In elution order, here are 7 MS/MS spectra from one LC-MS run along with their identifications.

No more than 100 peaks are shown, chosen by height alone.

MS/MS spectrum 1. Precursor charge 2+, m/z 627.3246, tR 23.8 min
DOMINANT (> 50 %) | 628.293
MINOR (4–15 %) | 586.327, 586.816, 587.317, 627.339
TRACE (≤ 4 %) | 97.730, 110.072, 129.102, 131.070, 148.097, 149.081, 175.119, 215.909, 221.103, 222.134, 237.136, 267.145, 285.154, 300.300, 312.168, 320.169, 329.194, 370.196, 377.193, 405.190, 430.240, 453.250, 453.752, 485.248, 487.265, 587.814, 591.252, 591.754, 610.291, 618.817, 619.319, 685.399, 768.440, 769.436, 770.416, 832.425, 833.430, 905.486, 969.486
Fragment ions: y1 175.119, y3 329.194, y4 430.240, y5 487.265, y6 586.327, y7 685.399, y8 832.425, y9 969.486, y9++ 485.248, b3 285.154, y3-NH3 312.168, y9-CH4SO 905.486, y9-CH4SO++ 453.250, b3-H2O 267.145, b4-NH3 405.190, precursor-NH3++ 618.817, int VH 237.136, immonium H 110.072, y9-CH4SO++ 13C 453.752, precursor-NH3++ 13C 619.319, y8 13C 833.430
Putative peptide: QGVHM(ox)VVGTPGR - 0.99

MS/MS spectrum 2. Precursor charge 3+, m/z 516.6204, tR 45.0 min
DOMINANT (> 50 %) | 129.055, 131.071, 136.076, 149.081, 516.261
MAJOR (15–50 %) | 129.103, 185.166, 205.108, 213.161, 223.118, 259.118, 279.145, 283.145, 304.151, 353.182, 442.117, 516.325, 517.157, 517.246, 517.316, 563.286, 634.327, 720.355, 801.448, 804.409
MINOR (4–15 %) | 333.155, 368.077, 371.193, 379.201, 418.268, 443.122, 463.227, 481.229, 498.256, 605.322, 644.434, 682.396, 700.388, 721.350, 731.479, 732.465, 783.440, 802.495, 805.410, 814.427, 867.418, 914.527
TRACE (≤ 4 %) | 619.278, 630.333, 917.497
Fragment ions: y3 379.201, y5 563.286, y6 634.327, b6 700.388, b7 801.448, b8 914.527, y1-H2O 129.103, b6-H2O 682.396, b7-H2O 783.440
Putative peptide: LTRDITTLAPSTMK - 0.90

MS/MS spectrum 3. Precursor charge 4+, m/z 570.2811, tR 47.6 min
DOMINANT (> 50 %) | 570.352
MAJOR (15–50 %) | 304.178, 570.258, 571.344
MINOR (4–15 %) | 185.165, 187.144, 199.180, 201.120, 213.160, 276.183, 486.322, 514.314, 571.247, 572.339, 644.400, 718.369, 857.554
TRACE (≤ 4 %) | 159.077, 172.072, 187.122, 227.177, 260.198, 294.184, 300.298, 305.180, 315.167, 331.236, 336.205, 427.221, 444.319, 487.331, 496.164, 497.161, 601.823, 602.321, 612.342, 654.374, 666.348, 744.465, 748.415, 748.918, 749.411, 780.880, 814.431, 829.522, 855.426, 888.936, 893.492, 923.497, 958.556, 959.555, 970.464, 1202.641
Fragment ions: y2 260.198, y3 331.236, y4 444.319, y6 644.400, y8 829.522, y9 958.556, y11 1202.641, y11++ 601.823, y12++ 666.348, y14++ 780.880, b2 304.178, b3++ 201.120, b4 514.314, b6 718.369, b6-CH4SO 654.374, a2 276.183, a4 486.322, int EGK 315.167, b2 13C 305.180, y11++ 13C 602.321, y9 13C 959.555
Putative peptide: RFPLGM(ox)NDEDEEGKEALAIK - 0.99

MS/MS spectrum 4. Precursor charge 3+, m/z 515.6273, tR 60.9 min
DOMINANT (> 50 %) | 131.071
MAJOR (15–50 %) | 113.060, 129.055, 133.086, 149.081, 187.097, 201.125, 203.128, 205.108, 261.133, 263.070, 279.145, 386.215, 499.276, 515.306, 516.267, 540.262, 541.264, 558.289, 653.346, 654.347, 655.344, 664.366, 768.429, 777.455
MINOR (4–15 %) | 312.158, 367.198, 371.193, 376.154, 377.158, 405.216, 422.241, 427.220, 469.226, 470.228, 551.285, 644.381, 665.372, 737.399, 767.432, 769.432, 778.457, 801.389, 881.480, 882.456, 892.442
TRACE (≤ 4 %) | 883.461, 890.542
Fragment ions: y3 422.241, y4 551.285, y5 664.366, y6 777.455, y7 890.542, b5 558.289, b7 768.429, y3-NH3 405.216, y5 13C 665.372, b7 13C 769.432, y6 13C 778.457
Putative peptide: SKNIDPLLLEQFK - 0.90

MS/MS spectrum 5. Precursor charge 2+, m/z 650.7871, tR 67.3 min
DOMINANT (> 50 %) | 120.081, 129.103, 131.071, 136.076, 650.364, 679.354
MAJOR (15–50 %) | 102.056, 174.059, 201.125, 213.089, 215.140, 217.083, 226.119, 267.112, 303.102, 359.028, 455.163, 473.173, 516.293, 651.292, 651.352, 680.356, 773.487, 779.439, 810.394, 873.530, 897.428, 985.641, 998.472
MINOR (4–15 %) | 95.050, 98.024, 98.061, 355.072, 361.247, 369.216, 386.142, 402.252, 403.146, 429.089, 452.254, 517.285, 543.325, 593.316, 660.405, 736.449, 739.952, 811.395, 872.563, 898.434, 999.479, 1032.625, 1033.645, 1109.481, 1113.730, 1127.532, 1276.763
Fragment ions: y4 516.293, y5 679.354, y6 810.394, y7 897.428, y8 998.472, b1 174.059, b2 303.102, b3-H2O 386.142, b4-H2O 473.173, immonium E 102.056, immonium Y 136.076, y5 13C 680.356, y6 13C 811.395, y7 13C 898.434, y8 13C 999.479
Putative peptide: (ac)-METSMYNNLR - 0.99

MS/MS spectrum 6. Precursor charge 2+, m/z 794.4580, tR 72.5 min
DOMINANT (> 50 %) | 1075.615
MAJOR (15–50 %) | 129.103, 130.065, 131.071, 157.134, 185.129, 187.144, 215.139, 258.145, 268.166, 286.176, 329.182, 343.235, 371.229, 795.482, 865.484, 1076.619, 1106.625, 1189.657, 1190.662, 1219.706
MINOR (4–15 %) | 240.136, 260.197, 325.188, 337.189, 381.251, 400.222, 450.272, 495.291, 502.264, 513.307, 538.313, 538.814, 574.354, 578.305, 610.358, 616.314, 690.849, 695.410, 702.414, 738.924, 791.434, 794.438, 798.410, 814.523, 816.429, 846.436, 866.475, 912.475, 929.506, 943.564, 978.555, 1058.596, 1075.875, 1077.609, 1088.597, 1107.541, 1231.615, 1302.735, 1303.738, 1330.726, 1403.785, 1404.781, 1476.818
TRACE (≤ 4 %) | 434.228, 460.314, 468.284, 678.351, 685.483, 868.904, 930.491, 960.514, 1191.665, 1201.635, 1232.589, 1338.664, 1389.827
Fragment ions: y2 260.197, y4 460.314, y5 574.354, y6 702.414, y7 865.484, y8 978.555, y9 1075.615, y9++ 538.313, y10 1189.657, y11 1302.735, y12 1403.785, b2 185.129, b3 286.176, b5 513.307, b6 610.358, y1-H2O 129.103, y9-NH3 1058.596, b3-H2O 268.166, b4-H2O 381.251, b5-H2O 495.291, a2 157.134, int IT-CO 187.144, int IT 215.139, int LNP 325.188, int TLN 329.182, int PLYQ 502.264, y9++ 13C 538.814, y9 13C 1076.619, y10 13C 1190.662, y10 13C2 1191.665, y11 13C 1303.738, y12 13C 1404.781
Putative peptide: AITLNPLYQNSLIK - 0.99

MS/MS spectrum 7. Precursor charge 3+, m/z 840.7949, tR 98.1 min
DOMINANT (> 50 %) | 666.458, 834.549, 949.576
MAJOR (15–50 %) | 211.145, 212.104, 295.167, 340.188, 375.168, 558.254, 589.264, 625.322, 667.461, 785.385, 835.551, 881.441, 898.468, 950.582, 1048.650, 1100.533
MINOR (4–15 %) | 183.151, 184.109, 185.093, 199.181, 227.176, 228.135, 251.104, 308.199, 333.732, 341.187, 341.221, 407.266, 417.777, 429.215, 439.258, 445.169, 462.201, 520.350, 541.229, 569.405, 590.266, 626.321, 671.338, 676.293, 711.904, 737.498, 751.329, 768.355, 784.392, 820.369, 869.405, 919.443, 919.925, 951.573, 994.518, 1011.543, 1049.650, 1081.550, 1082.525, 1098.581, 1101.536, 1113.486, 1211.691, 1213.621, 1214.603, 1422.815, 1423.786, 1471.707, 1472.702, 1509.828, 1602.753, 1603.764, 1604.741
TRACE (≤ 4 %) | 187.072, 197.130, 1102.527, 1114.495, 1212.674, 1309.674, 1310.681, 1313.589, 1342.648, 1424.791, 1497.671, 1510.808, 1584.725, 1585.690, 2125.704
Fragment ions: y5 569.405, y6 666.458, y6++ 333.732, y7 737.498, y8 834.549, y8++ 417.777, y9 949.576, y10 1048.650, y11 1211.691, y13 1422.815, y13++ 711.904, y14 1509.828, b4 445.169, b5 558.254, b6 671.338, b7 785.385, b8 898.468, b9 1011.543, b10 1098.581, b12 1309.674, b5-NH3 541.229, b7-NH3 768.355, b8-NH3 881.441, b9-NH3 994.518, b10-NH3 1081.550, int PI-CO 183.151, int PN-CO 184.109, int SP 185.093, int LI-CO 199.181, int PI 211.145, int PN 212.104, int LI 227.176, int NL 228.135, int PPI 308.199, int NLI 341.221, int PNY 375.168, int PPIV 407.266, int SPNY 462.201, int PPIVL 520.350, int PNYVD 589.264, int PNYVD 13C 590.266, y6 13C 667.461, y8 13C 835.551, y9 13C 950.582, y10 13C 1049.650, b12 13C 1310.681
Putative peptide: TNDNLINILSPNYVDPAPPIVLK - 0.99

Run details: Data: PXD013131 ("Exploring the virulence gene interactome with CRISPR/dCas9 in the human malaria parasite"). Origin (species): Plasmodium falciparum 3D7. The study identifies proteins associated with var virulence gene regulatory elements in Plasmodium falciparum by targeting a tagged, catalytically inactive Cas9 to var promoters or introns, cross-linking, and immunoprecipitating chromatin for label-free proteomics. A non-targeted dCas9 strain served as background control, with replicate immunoprecipitations per strain. Enzymatic digestion was performed using trypsin. Acquisition details: instrument Q Exactive HF-X, fragmentation HCD.